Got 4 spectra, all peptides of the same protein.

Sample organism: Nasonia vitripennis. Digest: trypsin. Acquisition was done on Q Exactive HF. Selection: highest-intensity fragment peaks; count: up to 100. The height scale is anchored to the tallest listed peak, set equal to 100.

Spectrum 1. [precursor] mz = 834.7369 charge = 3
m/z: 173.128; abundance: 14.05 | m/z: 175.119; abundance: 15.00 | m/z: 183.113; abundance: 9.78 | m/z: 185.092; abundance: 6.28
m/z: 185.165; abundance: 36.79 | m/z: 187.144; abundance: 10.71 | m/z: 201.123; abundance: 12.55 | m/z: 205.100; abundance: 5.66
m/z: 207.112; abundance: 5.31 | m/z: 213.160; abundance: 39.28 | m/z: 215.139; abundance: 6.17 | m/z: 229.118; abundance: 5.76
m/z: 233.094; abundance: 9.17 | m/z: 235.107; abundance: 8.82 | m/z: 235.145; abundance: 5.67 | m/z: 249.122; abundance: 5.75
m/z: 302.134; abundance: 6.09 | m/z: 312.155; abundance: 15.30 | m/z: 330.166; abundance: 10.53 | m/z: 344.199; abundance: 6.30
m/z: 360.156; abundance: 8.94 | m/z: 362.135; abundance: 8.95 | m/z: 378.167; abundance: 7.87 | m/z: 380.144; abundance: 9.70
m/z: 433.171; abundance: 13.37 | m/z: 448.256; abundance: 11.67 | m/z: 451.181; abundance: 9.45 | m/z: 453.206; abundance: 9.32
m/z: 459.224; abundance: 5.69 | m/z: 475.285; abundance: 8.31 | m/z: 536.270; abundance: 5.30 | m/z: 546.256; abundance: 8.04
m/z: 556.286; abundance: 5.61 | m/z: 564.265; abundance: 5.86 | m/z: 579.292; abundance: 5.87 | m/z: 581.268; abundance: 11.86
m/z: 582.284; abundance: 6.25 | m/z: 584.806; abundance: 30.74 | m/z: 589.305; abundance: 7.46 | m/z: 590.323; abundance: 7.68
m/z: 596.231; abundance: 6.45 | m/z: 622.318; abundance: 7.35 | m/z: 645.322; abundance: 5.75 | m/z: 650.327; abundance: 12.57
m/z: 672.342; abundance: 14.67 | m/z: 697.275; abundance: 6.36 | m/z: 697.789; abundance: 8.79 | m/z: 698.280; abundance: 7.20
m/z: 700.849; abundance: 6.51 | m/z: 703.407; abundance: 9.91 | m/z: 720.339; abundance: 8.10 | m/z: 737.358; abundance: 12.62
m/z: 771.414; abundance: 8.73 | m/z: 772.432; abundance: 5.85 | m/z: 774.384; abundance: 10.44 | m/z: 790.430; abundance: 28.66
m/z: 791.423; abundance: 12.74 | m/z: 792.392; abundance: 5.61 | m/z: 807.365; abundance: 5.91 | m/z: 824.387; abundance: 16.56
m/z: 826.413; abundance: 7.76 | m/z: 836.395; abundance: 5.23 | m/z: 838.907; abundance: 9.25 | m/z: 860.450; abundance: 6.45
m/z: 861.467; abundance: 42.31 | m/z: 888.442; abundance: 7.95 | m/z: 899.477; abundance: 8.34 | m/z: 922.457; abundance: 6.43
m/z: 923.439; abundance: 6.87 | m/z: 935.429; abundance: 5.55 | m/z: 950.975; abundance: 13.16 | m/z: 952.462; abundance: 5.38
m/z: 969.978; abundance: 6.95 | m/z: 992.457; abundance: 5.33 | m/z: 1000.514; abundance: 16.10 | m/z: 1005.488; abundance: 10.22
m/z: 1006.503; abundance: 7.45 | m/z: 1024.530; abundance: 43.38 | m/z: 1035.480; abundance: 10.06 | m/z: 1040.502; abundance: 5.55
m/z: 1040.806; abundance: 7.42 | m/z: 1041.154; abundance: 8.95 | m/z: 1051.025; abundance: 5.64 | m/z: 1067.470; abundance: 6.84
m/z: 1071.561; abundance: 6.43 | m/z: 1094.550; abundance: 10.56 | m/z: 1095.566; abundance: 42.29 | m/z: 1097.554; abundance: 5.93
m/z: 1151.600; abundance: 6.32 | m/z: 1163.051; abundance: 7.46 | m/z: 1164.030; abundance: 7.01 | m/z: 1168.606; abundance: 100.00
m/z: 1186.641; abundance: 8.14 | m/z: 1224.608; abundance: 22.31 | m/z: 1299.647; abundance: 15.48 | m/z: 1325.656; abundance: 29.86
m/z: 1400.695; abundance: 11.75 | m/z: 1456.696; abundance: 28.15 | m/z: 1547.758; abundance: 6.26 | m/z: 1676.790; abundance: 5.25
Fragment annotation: 175.12 y1 +R | 448.26 y4 +TTA | 672.34 y6 +SH | 771.41 y7 +V | 899.48 y8 +Q | 1000.51 y9 +T | 1071.56 y10 +A | 1168.61 y11 +P | 584.81 y11++ | 1299.65 y12 +M | 650.33 y12++ | 1400.70 y13 +T | 700.85 y13++ | 1547.76 y14 +F | 774.38 y14++ | 1676.79 y15 +E | 838.91 y15++ | 888.44 y16++ +V | 969.98 y17++ +Y | 1005.49 y18++ +A | 201.12 b2 +LS | 330.17 b3 +E | 564.27 b5 +YA | 183.11 b2-H2O | 312.16 b3-H2O | 546.26 b5-H2O | 173.13 a2 | 536.27 a5 | 360.16 EFT-H2O internal | 362.14 SEY-H2O internal | 378.17 EFT internal | 380.14 SEY internal | 451.18 SEYA internal
Top candidate: LSEYAYVEFTMPATQVSHTTAR
Confidence in the match: 0.99
Close rivals: none

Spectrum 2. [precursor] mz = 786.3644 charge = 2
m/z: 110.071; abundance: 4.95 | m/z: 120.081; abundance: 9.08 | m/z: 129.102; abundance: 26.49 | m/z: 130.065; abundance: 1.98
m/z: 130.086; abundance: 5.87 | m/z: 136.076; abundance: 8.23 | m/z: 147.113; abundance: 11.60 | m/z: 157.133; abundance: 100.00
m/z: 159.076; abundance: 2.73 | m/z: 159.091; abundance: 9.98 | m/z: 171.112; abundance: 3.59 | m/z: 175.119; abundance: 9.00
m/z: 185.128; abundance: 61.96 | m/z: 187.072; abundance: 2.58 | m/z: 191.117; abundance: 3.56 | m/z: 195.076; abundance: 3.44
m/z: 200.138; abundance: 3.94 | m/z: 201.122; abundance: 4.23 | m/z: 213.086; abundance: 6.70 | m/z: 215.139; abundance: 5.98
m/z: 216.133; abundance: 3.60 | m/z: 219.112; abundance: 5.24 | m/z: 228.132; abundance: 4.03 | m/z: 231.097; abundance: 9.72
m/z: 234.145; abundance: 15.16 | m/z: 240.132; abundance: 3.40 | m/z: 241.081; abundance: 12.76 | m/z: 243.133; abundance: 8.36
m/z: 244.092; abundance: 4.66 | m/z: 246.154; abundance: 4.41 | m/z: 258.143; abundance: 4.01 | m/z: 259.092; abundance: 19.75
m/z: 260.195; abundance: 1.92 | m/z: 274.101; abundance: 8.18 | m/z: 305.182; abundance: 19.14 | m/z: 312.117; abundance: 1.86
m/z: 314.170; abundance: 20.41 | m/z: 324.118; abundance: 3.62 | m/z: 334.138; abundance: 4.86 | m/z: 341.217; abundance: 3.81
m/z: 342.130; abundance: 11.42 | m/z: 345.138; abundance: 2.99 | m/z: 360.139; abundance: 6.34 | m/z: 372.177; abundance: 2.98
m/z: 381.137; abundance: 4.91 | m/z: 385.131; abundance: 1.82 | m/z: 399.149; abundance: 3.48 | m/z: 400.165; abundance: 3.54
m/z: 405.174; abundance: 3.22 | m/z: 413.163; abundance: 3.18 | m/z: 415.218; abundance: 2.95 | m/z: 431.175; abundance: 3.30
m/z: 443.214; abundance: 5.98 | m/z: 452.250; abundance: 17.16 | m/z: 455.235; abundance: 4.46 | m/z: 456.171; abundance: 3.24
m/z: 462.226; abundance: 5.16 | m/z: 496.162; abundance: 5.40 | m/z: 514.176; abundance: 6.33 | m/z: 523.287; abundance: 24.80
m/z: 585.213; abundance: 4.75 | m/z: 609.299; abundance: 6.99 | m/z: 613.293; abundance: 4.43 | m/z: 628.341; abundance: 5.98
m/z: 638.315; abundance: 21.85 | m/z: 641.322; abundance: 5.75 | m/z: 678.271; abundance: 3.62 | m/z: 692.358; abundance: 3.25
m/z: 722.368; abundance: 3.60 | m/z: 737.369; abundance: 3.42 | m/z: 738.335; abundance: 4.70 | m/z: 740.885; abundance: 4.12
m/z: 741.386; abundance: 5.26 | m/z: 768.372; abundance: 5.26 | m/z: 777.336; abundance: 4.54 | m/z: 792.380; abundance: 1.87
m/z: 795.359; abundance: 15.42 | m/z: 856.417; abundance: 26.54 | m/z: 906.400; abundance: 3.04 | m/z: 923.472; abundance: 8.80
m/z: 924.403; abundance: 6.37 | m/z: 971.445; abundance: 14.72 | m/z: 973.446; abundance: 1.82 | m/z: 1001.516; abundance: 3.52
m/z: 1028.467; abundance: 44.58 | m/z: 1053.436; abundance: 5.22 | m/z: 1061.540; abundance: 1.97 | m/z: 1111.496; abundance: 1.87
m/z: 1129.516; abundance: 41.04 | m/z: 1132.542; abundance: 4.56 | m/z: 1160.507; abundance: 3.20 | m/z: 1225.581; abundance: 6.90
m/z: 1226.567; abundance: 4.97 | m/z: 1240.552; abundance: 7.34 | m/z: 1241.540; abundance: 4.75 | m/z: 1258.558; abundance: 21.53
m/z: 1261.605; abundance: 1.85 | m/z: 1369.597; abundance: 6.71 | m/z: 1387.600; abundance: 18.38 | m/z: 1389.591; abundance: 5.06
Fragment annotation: 147.11 y1 +K | 234.15 y2 +S | 305.18 y3 +A | 452.25 y4 +F | 523.29 y5 +A | 638.32 y6 +D | 856.42 y8 +AF | 971.45 y9 +D | 1028.47 y10 +G | 1129.52 y11 +T | 1258.56 y12 +E | 1387.60 y13 +E | 185.13 b2 +AI | 314.17 b3 +E | 443.21 b4 +E | 129.10 y1-H2O | 130.09 y1-NH3 | 216.13 y2-H2O | 1111.50 y11-H2O | 1240.55 y12-H2O | 1241.54 y12-NH3 | 1369.60 y13-H2O | 157.13 a2 | 415.22 a4 | 159.08 TG internal | 187.07 DA internal | 191.12 AF-CO internal | 213.09 ET-H2O internal | 215.14 IE-CO internal | 219.11 AF internal | 231.10 ET internal | 241.08 EE-H2O internal | 243.13 IE internal | 244.09 GDA internal | 259.09 EE internal | 274.10 TGD internal | 334.14 DAF internal | 342.13 EET-H2O internal | 345.14 TGDA internal | 360.14 EET internal | 372.18 IEE internal | 405.17 AFDA internal | 120.08 immonium F
Top candidate: AIEETGDAFDAFASK
Confidence in the match: 0.99
Close rivals: none

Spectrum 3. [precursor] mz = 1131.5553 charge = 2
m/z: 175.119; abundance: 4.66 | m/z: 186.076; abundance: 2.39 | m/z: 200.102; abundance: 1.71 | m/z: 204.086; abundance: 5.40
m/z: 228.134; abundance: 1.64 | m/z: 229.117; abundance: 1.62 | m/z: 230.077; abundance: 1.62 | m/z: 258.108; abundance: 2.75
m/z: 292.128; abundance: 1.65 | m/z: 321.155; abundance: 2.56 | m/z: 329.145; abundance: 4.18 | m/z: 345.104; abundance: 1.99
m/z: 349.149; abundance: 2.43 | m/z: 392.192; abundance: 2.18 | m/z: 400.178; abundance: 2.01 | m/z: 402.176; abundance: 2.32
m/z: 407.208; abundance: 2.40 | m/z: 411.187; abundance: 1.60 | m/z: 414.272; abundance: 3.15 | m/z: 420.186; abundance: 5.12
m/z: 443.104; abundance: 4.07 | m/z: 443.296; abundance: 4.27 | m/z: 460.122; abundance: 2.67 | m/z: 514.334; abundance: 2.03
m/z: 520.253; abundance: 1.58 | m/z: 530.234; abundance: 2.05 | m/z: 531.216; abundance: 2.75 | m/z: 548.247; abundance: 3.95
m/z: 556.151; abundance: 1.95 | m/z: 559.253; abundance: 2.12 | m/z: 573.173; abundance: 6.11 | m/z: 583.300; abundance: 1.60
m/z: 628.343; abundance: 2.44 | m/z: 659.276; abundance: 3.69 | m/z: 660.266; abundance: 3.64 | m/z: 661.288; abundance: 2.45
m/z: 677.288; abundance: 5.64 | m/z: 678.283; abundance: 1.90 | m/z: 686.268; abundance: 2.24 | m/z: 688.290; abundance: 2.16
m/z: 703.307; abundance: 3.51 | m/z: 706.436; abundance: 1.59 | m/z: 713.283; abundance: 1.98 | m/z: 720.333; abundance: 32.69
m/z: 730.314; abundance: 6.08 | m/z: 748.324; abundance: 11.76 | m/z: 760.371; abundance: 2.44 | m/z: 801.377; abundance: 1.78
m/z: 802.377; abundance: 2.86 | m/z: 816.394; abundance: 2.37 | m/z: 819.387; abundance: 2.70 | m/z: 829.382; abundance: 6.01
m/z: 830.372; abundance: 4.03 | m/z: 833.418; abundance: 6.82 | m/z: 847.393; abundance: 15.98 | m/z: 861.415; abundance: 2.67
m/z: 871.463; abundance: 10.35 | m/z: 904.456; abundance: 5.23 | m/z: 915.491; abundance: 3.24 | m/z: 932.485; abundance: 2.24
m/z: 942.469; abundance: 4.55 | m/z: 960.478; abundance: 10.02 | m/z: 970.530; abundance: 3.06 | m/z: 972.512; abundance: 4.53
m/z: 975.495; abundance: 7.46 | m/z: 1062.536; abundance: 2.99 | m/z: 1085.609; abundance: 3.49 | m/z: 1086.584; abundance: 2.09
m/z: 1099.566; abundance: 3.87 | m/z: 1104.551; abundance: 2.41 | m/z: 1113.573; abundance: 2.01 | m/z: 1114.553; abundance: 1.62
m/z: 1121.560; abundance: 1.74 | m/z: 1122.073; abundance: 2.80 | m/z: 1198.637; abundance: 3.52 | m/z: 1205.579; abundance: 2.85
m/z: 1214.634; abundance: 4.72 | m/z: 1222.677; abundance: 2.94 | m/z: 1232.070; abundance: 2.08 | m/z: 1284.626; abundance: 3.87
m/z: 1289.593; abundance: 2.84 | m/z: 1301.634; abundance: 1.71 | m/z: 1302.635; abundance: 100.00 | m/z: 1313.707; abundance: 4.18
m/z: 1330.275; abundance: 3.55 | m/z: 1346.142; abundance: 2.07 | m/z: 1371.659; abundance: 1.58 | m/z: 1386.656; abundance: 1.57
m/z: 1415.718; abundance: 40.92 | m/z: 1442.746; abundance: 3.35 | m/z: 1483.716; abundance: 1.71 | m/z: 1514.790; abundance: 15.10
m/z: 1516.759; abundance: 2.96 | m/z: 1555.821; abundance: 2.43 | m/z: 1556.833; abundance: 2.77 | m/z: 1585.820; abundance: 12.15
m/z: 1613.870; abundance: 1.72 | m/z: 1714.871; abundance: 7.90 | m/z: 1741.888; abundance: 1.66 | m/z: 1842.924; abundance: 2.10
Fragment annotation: 175.12 y1 +R | 407.21 y3 +MT | 720.33 y6 +PSE | 833.42 y7 +L | 904.46 y8 +A | 975.50 y9 +A | 1205.58 y11 +TE | 1302.64 y12 +P | 1415.72 y13 +L | 1514.79 y14 +V | 1585.82 y15 +A | 1714.87 y16 +E | 1842.92 y17 +Q | 349.15 b4 | 420.19 b5 +A | 548.25 b6 +Q | 677.29 b7 +E | 748.32 b8 +A | 847.39 b9 +V | 960.48 b10 +L | 703.31 y6-NH3 | 816.39 y7-NH3 | 1284.63 y12-H2O | 402.18 b5-H2O | 530.23 b6-H2O | 531.22 b6-NH3 | 659.28 b7-H2O | 660.27 b7-NH3 | 730.31 b8-H2O | 829.38 b9-H2O | 830.37 b9-NH3 | 942.47 b10-H2O | 321.16 a4 | 392.19 a5 | 520.25 a6 | 932.49 a10 | 200.10 AQ internal | 258.11 QE internal | 329.15 AQE internal
Top candidate: SGGFAQEAVLPTEAALPSEMTR
Confidence in the match: 0.99
Close rivals: none

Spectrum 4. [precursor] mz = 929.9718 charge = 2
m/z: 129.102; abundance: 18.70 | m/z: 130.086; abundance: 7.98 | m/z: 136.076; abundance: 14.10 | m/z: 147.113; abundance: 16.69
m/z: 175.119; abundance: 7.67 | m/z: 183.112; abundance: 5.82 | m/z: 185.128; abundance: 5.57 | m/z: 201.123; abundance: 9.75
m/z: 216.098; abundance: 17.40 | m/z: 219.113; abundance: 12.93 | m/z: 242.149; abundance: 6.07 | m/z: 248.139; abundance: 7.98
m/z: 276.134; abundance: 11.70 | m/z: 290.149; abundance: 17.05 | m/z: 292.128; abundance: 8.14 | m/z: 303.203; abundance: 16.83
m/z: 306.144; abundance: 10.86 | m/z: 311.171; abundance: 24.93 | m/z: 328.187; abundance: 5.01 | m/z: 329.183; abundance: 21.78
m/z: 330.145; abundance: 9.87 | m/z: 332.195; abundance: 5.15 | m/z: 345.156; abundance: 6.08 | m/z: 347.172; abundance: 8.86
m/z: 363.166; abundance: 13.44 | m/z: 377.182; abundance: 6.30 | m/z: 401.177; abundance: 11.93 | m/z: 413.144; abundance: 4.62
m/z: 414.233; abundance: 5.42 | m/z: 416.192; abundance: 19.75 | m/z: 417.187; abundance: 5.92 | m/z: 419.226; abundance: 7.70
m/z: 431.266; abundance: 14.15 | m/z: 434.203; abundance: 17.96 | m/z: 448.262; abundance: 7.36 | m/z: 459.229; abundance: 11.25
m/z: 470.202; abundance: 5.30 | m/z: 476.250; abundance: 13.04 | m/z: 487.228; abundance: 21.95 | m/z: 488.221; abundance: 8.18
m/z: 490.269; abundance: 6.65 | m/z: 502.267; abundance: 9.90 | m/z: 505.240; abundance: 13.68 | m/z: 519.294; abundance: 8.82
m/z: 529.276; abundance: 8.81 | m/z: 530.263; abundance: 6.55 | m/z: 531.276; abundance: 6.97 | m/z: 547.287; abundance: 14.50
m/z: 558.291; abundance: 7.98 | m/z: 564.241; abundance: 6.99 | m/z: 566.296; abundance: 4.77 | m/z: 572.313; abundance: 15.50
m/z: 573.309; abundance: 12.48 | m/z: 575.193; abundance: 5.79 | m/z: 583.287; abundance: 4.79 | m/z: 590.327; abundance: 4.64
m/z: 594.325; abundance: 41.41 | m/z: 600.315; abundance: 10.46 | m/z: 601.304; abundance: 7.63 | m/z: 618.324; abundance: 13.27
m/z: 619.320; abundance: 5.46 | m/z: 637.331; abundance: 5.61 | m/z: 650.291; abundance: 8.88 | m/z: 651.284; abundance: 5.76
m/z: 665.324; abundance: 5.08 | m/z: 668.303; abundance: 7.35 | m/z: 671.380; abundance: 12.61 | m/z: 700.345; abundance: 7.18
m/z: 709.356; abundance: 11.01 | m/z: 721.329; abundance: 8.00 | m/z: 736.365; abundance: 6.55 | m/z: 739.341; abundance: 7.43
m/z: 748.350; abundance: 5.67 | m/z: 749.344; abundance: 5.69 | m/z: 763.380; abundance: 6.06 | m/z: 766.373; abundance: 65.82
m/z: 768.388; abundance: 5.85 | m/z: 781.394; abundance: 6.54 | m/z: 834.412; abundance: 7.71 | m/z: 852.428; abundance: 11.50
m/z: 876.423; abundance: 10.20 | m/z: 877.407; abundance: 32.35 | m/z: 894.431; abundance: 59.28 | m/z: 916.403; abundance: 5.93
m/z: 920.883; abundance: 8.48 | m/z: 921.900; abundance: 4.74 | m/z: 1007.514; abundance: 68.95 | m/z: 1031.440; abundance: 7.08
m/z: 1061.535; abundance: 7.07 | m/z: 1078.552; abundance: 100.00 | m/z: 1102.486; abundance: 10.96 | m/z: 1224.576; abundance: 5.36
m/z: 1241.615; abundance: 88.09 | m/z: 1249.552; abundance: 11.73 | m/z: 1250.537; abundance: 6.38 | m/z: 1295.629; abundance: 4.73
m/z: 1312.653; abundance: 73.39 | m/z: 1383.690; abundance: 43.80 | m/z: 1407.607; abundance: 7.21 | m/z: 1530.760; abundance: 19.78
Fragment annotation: 147.11 y1 +K | 303.20 y3 +GV | 431.27 y4 +Q | 594.33 y5 +Y | 709.36 y6 +D | 766.37 y7 +G | 894.43 y8 +Q | 1007.51 y9 +I | 1078.55 y10 +A | 1241.62 y11 +Y | 1312.65 y12 +A | 1383.69 y13 +A | 1530.76 y14 +F | 201.12 b2 +LS | 329.18 b3 +Q | 476.25 b4 +F | 547.29 b5 +A | 618.32 b6 +A | 781.39 b7 +Y | 852.43 b8 +A | 129.10 y1-H2O | 130.09 y1-NH3 | 414.23 y4-NH3 | 749.34 y7-NH3 | 876.42 y8-H2O | 877.41 y8-NH3 | 1061.54 y10-NH3 | 1295.63 y12-NH3 | 183.11 b2-H2O | 311.17 b3-H2O | 529.28 b5-H2O | 530.26 b5-NH3 | 600.32 b6-H2O | 601.30 b6-NH3 | 763.38 b7-H2O | 834.41 b8-H2O | 519.29 a5 | 590.33 a6 | 185.13 AI internal | 216.10 SQ internal | 219.11 FA internal | 242.15 IQ internal | 248.14 QF-CO internal | 276.13 QF internal | 290.15 FAA internal | 292.13 YQ internal | 306.14 AAY internal | 345.16 SQF-H2O internal | 347.17 QFA internal | 363.17 SQF internal | 377.18 AAYA internal | 419.23 AYAI internal | 434.20 SQFA internal | 136.08 immonium Y
Top candidate: LSQFAAYAIQGDYQGVK
Confidence in the match: 0.99
Close rivals: none

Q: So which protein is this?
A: Protein stoned-B (A0A7M7TDC4).

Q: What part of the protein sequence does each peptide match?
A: AIEETGDAFDAFASK (431-445), SGGFAQEAVLPTEAALPSEMTR (581-602), LSQFAAYAIQGDYQGVK (737-753), LSEYAYVEFTMPATQVSHTTAR (1074-1095).

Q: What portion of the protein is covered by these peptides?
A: 76 of 1173 residues; coverage 6%.